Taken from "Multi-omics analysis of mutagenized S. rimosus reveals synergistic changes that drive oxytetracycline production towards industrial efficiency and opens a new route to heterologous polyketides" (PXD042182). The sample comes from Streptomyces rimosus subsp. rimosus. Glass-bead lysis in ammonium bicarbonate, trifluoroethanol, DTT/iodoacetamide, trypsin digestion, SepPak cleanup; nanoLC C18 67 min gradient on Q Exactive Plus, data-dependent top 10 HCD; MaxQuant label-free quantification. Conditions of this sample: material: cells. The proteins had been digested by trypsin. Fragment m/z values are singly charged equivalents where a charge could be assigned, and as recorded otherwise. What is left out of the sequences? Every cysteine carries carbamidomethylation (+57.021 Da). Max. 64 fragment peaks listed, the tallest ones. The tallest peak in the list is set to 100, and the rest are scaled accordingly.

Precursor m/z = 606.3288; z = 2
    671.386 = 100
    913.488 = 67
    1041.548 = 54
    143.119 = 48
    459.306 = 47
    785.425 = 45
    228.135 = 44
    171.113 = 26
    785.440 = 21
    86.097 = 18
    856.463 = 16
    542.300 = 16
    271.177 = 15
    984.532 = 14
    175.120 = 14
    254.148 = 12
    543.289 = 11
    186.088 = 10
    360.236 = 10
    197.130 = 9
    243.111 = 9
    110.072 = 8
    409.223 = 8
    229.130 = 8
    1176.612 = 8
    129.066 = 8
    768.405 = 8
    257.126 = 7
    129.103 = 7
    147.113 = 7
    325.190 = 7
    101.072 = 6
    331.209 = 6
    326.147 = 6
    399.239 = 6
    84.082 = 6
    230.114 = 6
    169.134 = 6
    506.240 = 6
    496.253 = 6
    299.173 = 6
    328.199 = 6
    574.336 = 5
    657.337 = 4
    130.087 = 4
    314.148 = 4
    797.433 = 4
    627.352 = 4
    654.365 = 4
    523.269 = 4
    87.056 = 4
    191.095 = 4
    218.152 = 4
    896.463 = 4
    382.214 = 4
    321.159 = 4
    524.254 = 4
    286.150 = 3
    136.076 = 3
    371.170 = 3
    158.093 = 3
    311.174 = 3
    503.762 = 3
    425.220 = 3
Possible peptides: {"GLGAGANPDVGRK": "99%"}
PTMs: none | Precursor mass error: +1.0 ppm | Share of listed intensity explained: 75% | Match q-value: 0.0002 | Neutral mass: 1210.643 Da
Fragment annotation: 671.39 y6, 913.49 y9, 1041.55 y11, 143.12 a2, 459.31 y4, 785.43 y7, 228.14 b3, 171.11 b2, 86.10 imm(L/I), 856.46 y8, 271.18 a4, 984.53 y10, 186.09 int(AN), 360.24 y3, 243.11 int(GAN), 409.22 b6-H2O, 129.07 int(GA), 768.41 y7-NH3, 257.13 int(GAGA), 129.10 y1-H2O, 147.11 y1, 101.07 int(GA-CO), 84.08 imm(K-NH3), 299.17 b4, 574.34 y5, 130.09 y1-NH3, 314.15 int(AGAN), 654.37 y6-NH3, 523.27 b7-H2O, 87.06 imm(N), 896.46 y9-NH3, 524.25 b7-NH3, 158.09 int(AN-CO)